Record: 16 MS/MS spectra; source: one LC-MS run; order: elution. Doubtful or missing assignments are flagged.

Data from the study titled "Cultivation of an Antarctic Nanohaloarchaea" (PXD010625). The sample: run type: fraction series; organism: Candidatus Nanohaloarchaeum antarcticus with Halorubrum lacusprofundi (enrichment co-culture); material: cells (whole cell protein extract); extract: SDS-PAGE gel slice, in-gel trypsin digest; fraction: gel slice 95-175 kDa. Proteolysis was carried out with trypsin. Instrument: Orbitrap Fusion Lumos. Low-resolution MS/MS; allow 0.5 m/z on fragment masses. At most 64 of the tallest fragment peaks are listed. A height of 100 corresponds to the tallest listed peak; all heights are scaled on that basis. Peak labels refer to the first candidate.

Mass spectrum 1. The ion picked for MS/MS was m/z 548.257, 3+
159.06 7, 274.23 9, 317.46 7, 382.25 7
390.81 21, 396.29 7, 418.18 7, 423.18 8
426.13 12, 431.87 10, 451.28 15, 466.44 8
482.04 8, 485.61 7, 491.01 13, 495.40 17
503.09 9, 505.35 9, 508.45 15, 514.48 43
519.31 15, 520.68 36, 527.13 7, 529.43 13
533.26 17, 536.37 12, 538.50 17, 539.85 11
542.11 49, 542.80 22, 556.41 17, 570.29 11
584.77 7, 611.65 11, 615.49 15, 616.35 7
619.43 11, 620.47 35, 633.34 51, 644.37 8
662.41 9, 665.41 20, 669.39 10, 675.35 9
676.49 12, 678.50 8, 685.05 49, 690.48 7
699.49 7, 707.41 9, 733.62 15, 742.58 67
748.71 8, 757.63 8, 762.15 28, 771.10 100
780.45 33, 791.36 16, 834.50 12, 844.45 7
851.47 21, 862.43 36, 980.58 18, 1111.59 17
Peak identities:
- 159.06: b2
- 274.23: b3
- 317.46: y5²⁺
- 390.81: y6²⁺
- 396.29: b7²⁺
- 426.13: y7²⁺
- 431.87: b8²⁺
- 491.01: y8²⁺
- 495.40: y12³⁺
- 505.35: b9²⁺
- 514.48: y13³⁺
- 519.31: y4
- 542.11: precursor-H2O³⁺
- 556.41: y9²⁺
- 620.47: y10²⁺
- 633.34: y5
- 644.37: b6-H2O
- 662.41: b6
- 685.05: y11²⁺
- 742.58: y12²⁺
- 748.71: b13²⁺
- 771.10: y13²⁺
- 780.45: y6
- 791.36: b7
- 844.45: b8-H2O
- 851.47: y7
- 862.43: b8
- 980.58: y8
- 1111.59: y9
Candidates, best first:
* TGDEKMEAFNDRTK picked at isotope +1 (0.99)
Elemental formula: C67H108N20O26S | Theoretical neutral mass: 1640.7464 Da

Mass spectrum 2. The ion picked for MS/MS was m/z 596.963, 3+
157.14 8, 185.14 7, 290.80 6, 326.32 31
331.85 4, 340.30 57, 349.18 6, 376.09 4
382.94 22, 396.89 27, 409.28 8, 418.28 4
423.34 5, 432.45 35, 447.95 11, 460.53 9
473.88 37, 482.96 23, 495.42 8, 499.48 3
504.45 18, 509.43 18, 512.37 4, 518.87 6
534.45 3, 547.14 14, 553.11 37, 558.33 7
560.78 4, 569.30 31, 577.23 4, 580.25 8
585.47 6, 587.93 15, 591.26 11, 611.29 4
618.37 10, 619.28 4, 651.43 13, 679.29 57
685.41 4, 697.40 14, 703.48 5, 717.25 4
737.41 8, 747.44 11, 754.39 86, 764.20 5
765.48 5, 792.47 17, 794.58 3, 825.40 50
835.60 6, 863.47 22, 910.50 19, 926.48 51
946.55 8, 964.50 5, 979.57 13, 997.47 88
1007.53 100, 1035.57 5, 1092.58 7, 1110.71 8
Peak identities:
- 157.14: y1-H2O
- 290.80: b5²⁺
- 340.30: b6²⁺
- 349.18: y3
- 396.89: b7²⁺
- 409.28: b3
- 423.34: b8-H2O²⁺
- 432.45: b8²⁺
- 473.88: b9-H2O²⁺
- 482.96: b9²⁺
- 499.48: y10²⁺
- 509.43: b10-H2O²⁺
- 512.37: y4
- 547.14: b11²⁺ or y11-H2O²⁺
- 569.30: y5
- 580.25: b5
- 591.26: precursor-H2O³⁺
- 651.43: a6
- 679.29: b6
- 697.40: y6
- 737.41: y7-NH3
- 754.39: y7
- 792.47: b7
- 825.40: y8
- 863.47: b8
- 926.48: y9
- 946.55: b9-H2O
- 964.50: b9
- 997.47: y10
- 1035.57: b10
- 1092.58: b11
- 1110.71: y11
Candidates, best first:
* HRN[Deamidated]GNVIATAGQGYSSR (0.95)
Elemental formula: C73H117N27O26 | Theoretical neutral mass: 1787.8663 Da

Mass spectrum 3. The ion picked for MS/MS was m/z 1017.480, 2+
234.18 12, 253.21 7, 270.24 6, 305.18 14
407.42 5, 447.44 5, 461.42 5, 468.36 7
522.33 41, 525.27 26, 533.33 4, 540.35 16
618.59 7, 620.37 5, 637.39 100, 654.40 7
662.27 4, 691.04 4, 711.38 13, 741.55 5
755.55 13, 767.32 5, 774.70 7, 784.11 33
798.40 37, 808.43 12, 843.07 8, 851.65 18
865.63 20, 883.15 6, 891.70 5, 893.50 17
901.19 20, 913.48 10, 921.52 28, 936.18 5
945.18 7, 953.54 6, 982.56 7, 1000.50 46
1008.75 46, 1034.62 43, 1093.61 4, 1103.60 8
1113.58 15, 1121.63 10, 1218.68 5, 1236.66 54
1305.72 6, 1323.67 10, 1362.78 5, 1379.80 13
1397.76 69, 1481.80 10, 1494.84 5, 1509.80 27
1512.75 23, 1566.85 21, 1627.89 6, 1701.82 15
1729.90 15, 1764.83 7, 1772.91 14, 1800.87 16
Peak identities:
- 234.18: y2
- 253.21: b2-NH3
- 270.24: b2
- 305.18: y3
- 407.42: b3
- 468.36: y4
- 522.33: b4
- 525.27: y5
- 620.37: b5-NH3
- 637.39: b5
- 654.40: y6
- 711.38: y7
- 755.55: b14²⁺
- 784.11: b15²⁺
- 798.40: y8
- 808.43: b7
- 865.63: b16²⁺
- 883.15: y17²⁺
- 893.50: a8
- 901.19: b17²⁺
- 913.48: y9
- 921.52: b8
- 982.56: y10-H2O
- 1000.50: y10
- 1008.75: precursor-H2O²⁺
- 1034.62: b9
- 1093.61: a10
- 1103.60: b10-H2O
- 1113.58: y11
- 1121.63: b10
- 1218.68: b11-H2O
- 1236.66: b11
- 1305.72: b12-H2O
- 1323.67: b12
- 1362.78: b13-H2O
- 1379.80: y14-H2O
- 1397.76: y14
- 1481.80: a14
- 1494.84: y15-H2O
- 1509.80: b14
- 1512.75: y15
- 1566.85: b15
- 1627.89: y16
- 1701.82: a16
- 1729.90: b16
- 1764.83: y17
- 1772.91: a17
- 1800.87: b17
Candidates, best first:
* LRHDN[Deamidated]GNIISDSGEGYASK (0.98)
Elemental formula: C84H132N26O33 | Theoretical neutral mass: 2032.9450 Da

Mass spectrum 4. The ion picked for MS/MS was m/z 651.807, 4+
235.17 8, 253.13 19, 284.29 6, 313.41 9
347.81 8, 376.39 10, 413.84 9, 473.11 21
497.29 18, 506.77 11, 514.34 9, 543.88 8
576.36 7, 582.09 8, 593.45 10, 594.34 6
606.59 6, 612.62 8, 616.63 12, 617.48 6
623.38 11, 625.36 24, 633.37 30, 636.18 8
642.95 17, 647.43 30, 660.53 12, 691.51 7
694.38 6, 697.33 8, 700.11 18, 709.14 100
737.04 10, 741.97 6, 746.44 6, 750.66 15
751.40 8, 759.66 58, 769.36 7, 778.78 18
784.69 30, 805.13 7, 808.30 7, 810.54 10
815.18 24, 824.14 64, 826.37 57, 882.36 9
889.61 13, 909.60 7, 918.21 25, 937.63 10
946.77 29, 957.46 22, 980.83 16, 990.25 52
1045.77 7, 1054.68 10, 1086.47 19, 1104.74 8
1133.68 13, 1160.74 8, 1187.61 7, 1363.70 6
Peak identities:
- 235.17: b2-H2O
- 253.13: b2
- 284.29: y2
- 313.41: b5²⁺
- 413.84: b8²⁺
- 473.11: y13³⁺
- 497.29: b4
- 506.77: y14³⁺
- 543.88: b10²⁺
- 593.45: y16³⁺
- 612.62: y17³⁺
- 625.36: b5
- 642.95: b12²⁺
- 647.43: precursor-H2O⁴⁺
- 660.53: y12²⁺ or y19³⁺
- 694.38: b6-H2O
- 700.11: y13-H2O²⁺
- 709.14: y13²⁺
- 750.66: y14-H2O²⁺
- 751.40: b7-H2O
- 759.66: y14²⁺
- 769.36: b7
- 784.69: y22³⁺
- 808.30: b8-H2O
- 815.18: y15-H2O²⁺
- 824.14: y15²⁺
- 826.37: b8
- 889.61: y16²⁺
- 918.21: y17²⁺
- 937.63: y18-H2O²⁺
- 946.77: y18²⁺
- 957.46: b9
- 990.25: y19²⁺
- 1086.47: b10
- 1160.74: b22²⁺
- 1187.61: b11
Candidates, best first:
* HDPFQSGGMETPSHDRVEAGAIHK picked at isotope +1 (0.99)
Elemental formula: C110H167N35O37S | Theoretical neutral mass: 2602.1983 Da

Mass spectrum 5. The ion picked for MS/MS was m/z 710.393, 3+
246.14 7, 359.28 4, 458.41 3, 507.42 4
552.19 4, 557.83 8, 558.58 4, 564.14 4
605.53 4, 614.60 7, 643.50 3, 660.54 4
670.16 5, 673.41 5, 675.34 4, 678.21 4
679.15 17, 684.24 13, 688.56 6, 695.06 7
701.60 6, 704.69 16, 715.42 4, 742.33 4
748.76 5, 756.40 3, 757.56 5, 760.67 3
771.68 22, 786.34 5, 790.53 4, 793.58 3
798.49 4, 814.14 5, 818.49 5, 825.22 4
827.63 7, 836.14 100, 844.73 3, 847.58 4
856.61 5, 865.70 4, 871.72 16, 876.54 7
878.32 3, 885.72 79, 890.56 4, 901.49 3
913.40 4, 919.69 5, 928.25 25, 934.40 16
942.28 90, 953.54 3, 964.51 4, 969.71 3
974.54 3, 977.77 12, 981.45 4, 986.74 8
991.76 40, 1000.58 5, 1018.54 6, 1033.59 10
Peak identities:
- 246.14: y2
- 359.28: y3
- 458.41: y4
- 679.15: b11²⁺
- 715.42: y6
- 771.68: b13²⁺
- 836.14: b14²⁺
- 885.72: b15²⁺
- 901.49: y8
- 942.28: b16²⁺
- 977.77: y17-H2O²⁺
- 991.76: b17²⁺
Candidates, best first:
* RIETVREELTEGQEVLVK picked at isotope +1 (0.99)
Elemental formula: C91H158N26O32 | Theoretical neutral mass: 2127.1535 Da

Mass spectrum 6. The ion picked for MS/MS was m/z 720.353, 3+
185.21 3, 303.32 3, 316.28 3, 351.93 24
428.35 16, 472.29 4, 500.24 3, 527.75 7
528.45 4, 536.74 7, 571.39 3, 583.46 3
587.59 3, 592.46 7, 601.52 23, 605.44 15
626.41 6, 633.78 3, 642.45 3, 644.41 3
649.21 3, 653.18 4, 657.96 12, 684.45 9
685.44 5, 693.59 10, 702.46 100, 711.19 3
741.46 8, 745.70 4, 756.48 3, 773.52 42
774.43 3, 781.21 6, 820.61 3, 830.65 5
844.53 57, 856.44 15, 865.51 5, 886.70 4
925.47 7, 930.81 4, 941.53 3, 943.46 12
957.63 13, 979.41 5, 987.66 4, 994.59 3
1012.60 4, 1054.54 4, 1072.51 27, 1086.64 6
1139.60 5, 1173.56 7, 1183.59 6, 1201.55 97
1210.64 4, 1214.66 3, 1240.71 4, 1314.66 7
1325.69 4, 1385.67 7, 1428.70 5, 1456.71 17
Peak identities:
- 303.32: y5²⁺
- 351.93: y6²⁺
- 428.35: b4
- 472.29: b9²⁺
- 527.75: b10-H2O²⁺
- 536.74: b10²⁺
- 601.52: b11²⁺
- 605.44: y5
- 626.41: b6
- 657.96: b12²⁺
- 684.45: y6-H2O or b13-H2O²⁺
- 693.59: b13²⁺
- 702.46: y6
- 741.46: b7
- 756.48: y7-NH3
- 773.52: y7
- 774.43: y7+i
- 844.53: y8
- 856.44: b8
- 925.47: b9-H2O
- 943.46: b9
- 957.63: y9
- 1054.54: b10-H2O
- 1072.51: b10
- 1086.64: y10
- 1183.59: b11-H2O
- 1201.55: b11
- 1314.66: b12
- 1385.67: b13
- 1456.71: b14
Candidates, best first:
* RVGDPTDDSEEIAAPPVSFR picked at isotope +1 (0.99)
Elemental formula: C92H144N26O34 | Theoretical neutral mass: 2157.0338 Da

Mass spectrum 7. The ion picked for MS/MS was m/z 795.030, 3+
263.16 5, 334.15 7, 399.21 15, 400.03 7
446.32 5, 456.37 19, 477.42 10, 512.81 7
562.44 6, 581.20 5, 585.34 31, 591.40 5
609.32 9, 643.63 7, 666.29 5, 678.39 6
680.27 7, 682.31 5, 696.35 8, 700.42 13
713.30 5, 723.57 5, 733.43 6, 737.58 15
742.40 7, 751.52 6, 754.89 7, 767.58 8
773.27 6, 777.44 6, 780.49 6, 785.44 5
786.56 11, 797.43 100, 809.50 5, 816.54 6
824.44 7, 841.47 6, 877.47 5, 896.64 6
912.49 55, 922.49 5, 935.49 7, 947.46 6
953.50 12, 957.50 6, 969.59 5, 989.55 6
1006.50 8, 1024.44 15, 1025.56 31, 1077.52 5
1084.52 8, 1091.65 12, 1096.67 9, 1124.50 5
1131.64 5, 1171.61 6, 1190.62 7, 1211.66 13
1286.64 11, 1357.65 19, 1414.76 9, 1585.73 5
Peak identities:
- 399.21: y7²⁺
- 446.32: b4
- 456.37: y4
- 477.42: b8²⁺
- 512.81: b9²⁺
- 585.34: y5
- 591.40: b5-H2O
- 609.32: b5
- 678.39: b6-H2O
- 696.35: b6
- 700.42: y6
- 797.43: y7
- 824.44: b7
- 912.49: y8
- 935.49: b8-H2O
- 953.50: b8
- 1006.50: b9-H2O
- 1024.44: b9
- 1025.56: y9
- 1096.67: y10
- 1171.61: b10
- 1211.66: y11
- 1286.64: b11
- 1357.65: b12
- 1585.73: b14
Candidates, best first:
* SDDKYSQEAFDAIDPDEPLAR picked at isotope +1 (0.99)
Elemental formula: C102H152N26O40 | Theoretical neutral mass: 2381.0659 Da

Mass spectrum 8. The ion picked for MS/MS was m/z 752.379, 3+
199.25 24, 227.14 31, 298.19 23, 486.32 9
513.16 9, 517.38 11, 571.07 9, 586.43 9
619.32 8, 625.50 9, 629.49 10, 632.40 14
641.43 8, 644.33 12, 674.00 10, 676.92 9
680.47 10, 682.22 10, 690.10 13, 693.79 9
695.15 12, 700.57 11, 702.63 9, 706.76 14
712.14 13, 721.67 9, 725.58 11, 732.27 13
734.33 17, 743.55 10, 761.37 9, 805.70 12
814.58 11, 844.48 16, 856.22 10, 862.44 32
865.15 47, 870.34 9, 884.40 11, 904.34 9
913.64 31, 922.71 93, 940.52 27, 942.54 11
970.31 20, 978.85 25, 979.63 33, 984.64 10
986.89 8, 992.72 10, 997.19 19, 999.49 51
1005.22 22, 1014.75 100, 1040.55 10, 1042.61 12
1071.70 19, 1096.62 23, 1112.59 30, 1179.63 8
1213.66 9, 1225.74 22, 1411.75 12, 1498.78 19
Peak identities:
- 199.25: a2
- 227.14: b2
- 298.19: b3
- 517.38: y4
- 632.40: y5
- 676.92: y18³⁺
- 706.76: y12²⁺
- 761.37: y6
- 814.58: y14²⁺
- 844.48: y7-H2O
- 862.44: y7
- 865.15: y15²⁺
- 913.64: y16-H2O²⁺
- 922.71: y16²⁺
- 999.49: y8
- 1014.75: y18²⁺
- 1040.55: b19²⁺
- 1112.59: y9
- 1225.74: y10
- 1411.75: y12
- 1498.78: y13
Candidates, best first:
* ILAIDTESGELLHTEDVNER picked at isotope +1 (0.99)
Elemental formula: C95H156N26O37 | Theoretical neutral mass: 2253.1125 Da

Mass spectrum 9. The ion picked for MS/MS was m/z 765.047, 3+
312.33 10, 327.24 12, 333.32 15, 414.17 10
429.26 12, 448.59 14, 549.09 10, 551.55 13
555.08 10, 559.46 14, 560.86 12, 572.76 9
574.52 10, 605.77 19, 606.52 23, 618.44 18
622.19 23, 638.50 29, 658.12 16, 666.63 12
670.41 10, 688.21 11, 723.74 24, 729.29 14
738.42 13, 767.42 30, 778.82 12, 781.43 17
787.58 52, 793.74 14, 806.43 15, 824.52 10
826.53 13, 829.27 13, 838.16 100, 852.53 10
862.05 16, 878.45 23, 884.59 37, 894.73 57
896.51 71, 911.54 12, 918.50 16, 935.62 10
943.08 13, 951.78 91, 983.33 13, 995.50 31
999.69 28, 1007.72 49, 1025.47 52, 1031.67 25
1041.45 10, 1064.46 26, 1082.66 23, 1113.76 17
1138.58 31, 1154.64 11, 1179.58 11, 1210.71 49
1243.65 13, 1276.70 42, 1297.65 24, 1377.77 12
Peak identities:
- 618.44: y6
- 729.29: b7
- 781.43: y7
- 826.53: b8
- 838.16: b15²⁺
- 896.51: y16²⁺
- 1025.47: y9
- 1041.45: b10
- 1138.58: y10
- 1154.64: b11
Candidates, best first:
* SKNNGIDPQSIIDEYGADTVR picked at isotope +1 (0.80)

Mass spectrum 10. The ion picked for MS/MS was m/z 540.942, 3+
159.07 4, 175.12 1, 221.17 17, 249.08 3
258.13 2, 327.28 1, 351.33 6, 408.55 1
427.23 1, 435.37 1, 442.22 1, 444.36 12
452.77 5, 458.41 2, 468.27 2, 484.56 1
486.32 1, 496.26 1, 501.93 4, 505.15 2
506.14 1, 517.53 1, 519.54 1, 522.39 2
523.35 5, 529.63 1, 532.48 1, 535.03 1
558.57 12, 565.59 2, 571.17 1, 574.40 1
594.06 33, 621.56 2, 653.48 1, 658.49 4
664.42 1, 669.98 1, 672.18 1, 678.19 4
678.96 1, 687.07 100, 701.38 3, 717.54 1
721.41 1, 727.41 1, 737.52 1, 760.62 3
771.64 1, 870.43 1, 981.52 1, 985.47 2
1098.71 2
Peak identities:
- 159.07: imm W
- 221.17: a2
- 249.08: b2
- 351.33: y5²⁺
- 444.36: y7²⁺
- 501.93: y8²⁺
- 558.57: y9²⁺
- 594.06: y10²⁺
- 687.07: y11²⁺
- 701.38: y5
- 760.62: y12²⁺
- 985.47: y8-NH3
Candidates, best first:
* TFWALDADLAE[Carbamidomethyl]RR (0.70)

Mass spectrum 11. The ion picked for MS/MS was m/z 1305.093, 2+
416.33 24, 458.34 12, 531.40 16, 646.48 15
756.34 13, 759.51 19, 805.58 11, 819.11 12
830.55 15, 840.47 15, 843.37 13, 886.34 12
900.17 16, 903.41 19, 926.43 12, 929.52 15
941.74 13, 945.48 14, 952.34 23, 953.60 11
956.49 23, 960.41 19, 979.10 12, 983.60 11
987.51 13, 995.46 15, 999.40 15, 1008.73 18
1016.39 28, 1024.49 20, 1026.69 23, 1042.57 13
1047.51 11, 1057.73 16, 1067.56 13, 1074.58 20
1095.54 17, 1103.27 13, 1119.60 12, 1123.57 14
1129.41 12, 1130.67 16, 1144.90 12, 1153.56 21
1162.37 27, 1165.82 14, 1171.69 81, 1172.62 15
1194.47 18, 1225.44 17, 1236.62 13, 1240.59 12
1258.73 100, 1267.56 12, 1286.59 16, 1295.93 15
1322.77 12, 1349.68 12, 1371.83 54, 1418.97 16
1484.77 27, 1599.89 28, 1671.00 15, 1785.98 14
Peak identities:
- 416.33: y4
- 531.40: y5
- 646.48: y6
- 759.51: y7
- 830.55: y8
- 1074.58: y10
- 1095.54: a11
- 1123.57: b11
- 1171.69: y11
- 1172.62: y11+i
- 1236.62: b12
- 1258.73: y12
- 1349.68: b13
- 1371.83: y13
- 1484.77: y14
- 1599.89: y15
- 1671.00: y16
- 1785.98: y17
Candidates, best first:
* YGPGM[Oxidation]GQDDADIISPDEAIDDGLVK picked at isotope +2 (0.95)
* YGP[Oxidation]GMGQDDADIISPDEAIDDGLVK picked at isotope +2 (0.05)
The fragments leave the site open.
Elemental formula: C110H171N27O44S | Theoretical neutral mass: 2606.1694 Da

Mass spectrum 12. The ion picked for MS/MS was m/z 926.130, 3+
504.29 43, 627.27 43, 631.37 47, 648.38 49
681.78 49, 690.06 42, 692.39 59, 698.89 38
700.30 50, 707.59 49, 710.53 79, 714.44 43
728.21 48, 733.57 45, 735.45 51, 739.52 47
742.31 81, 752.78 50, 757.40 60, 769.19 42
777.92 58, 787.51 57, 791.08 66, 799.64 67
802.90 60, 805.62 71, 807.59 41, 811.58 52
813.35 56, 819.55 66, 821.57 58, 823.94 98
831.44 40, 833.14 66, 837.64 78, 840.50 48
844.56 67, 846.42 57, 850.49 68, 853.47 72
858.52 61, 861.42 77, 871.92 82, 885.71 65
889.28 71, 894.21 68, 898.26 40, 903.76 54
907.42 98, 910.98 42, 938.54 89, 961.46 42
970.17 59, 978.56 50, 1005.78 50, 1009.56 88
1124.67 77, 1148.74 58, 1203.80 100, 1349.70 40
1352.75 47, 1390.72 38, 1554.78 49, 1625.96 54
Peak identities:
- 504.29: y4
- 742.31: y6
- 777.92: y14²⁺
- 813.35: y15²⁺
- 837.64: b9
- 938.54: y8
- 970.17: y18²⁺
- 1005.78: y19²⁺
- 1009.56: y9
- 1124.67: y10
- 1203.80: y23²⁺
- 1352.75: y12
- 1554.78: y14
- 1625.96: y15
Candidates, best first:
* IAANPTVVAALEASDDLDAPVTHEEAR picked at isotope +1 (0.85)
Elemental formula: C118H191N33O44 | Theoretical neutral mass: 2774.3723 Da

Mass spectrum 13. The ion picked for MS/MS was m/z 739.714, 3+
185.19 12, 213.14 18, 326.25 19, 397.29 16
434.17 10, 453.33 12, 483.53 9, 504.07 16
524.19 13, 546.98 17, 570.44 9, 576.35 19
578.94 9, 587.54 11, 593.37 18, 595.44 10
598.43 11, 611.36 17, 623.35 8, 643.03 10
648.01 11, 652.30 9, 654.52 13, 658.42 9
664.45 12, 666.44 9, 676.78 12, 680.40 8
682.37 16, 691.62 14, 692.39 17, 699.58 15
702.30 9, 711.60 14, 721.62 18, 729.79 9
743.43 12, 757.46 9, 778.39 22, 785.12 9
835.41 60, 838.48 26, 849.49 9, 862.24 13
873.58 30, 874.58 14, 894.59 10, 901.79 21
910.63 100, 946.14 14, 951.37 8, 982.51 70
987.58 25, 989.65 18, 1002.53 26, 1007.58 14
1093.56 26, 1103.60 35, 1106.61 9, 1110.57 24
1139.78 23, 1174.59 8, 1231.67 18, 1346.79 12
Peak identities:
- 185.19: a2
- 213.14: b2
- 326.25: b3
- 397.29: b4
- 434.17: y4
- 576.35: y6
- 682.37: b13-H2O²⁺
- 691.62: b13²⁺
- 778.39: y8
- 835.41: y9
- 849.49: b8
- 862.24: y17²⁺
- 910.63: y18²⁺
- 946.14: y19²⁺
- 982.51: y10
- 1002.53: y20²⁺
- 1007.58: b10
- 1106.61: b11
- 1110.57: y11
Candidates, best first:
* LVLAPPEEASVQFGSDAAGMVK picked at isotope +1 (0.99)
Elemental formula: C98H158N24O32S | Theoretical neutral mass: 2215.1195 Da

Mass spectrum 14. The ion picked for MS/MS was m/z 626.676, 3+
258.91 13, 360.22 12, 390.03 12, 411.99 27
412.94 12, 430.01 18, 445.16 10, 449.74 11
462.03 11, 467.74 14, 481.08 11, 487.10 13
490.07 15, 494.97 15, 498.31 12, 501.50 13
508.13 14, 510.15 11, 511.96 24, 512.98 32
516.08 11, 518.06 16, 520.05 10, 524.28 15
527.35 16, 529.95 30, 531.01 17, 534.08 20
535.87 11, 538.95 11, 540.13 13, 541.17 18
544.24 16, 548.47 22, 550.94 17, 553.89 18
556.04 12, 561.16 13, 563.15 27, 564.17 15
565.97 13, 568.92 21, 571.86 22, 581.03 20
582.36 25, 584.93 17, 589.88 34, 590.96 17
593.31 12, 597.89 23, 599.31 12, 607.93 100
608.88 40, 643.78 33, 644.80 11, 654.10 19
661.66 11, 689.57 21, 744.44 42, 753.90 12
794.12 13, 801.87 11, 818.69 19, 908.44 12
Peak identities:
- 654.10: y12²⁺
- 689.57: y13²⁺
- 753.90: y14²⁺
- 818.69: y15²⁺
Candidates, best first:
* AAVEEAVEAALLDHGLIR picked at isotope +1 (0.50)

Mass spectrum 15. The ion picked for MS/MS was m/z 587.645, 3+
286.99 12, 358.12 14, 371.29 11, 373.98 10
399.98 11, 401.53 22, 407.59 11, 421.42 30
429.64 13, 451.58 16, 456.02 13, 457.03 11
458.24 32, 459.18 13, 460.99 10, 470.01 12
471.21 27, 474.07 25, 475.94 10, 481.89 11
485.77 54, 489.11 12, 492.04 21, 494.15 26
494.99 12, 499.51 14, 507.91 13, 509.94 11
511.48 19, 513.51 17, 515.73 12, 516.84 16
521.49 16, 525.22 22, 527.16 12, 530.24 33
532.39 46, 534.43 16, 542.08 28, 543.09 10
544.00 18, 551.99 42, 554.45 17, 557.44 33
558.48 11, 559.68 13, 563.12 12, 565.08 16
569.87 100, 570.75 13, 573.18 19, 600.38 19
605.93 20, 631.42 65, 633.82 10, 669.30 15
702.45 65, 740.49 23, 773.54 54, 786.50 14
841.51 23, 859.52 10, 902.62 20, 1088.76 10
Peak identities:
- 421.42: b8-H2O²⁺
- 485.77: b9-H2O²⁺
- 521.49: b10-H2O²⁺
- 530.24: b10²⁺
- 532.39: y4
- 600.38: b5
- 631.42: y5
- 702.45: y6
- 773.54: y7
- 841.51: b8-H2O
- 859.52: b8
- 902.62: y8
Candidates, best first:
* [Carbamidomethyl]-TQAIESATEAAVMILR (0.35)
* [Carbamidomethyl]-TQAIESATEAAVMLLR (0.35)
I/L variants: identical fragment masses.

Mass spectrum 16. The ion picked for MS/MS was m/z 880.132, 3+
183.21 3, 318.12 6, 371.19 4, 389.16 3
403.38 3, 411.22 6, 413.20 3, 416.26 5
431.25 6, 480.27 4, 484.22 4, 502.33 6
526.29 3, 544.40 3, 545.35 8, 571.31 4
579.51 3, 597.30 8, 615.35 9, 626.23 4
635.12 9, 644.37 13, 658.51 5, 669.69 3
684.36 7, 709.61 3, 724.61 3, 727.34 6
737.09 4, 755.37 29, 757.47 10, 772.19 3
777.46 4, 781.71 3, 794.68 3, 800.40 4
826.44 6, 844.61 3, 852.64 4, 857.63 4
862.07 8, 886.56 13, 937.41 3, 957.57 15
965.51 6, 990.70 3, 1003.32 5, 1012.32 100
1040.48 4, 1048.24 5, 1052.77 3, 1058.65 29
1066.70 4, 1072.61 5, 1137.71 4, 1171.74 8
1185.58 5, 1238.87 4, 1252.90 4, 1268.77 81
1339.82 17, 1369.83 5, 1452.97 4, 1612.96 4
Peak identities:
- 318.12: b3
- 413.20: b4-H2O
- 416.26: y4
- 431.25: b4
- 526.29: b5-H2O
- 544.40: b5
- 545.35: y5
- 597.30: b6-H2O
- 615.35: b6
- 635.12: y12²⁺
- 644.37: y6
- 757.47: y7
- 886.56: y8
- 957.57: y9
- 1012.32: y19²⁺
- 1058.65: y10
- 1171.74: y11
- 1185.58: b11
- 1268.77: y12 or y24²⁺
- 1339.82: y13
- 1369.83: b13
- 1452.97: y14
- 1612.96: y15
Candidates, best first:
* TTDILAPPTDC[Carbamidomethyl]LAPITAELVEAGLR picked at isotope +1 (0.99)
Elemental formula: C115H193N29O39S | Theoretical neutral mass: 2636.3731 Da